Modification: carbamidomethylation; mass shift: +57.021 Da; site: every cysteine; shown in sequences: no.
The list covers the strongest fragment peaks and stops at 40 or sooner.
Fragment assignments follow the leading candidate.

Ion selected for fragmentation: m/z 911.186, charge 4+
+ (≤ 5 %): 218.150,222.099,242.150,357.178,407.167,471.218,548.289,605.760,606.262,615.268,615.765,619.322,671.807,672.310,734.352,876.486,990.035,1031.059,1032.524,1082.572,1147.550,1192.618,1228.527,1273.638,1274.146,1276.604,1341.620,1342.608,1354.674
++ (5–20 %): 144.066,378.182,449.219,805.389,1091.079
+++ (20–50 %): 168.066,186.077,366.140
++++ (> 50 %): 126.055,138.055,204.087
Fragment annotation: none
Peptide matches: no peptide assigned
Neutral mass: 3640.715 Da

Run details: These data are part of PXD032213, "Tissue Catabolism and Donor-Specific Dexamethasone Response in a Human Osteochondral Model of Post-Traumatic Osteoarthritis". Derived from Homo sapiens. Recorded for this sample: material: articular cartilage; clinical group: normal (Collins grade 0-1); treatment: no treatment; time: 21 days culture; medium: low-glucose phenol red-free DMEM. The proteins had been digested by trypsin. The instrument was Q Exactive HF-X, and the fragmentation method was HCD.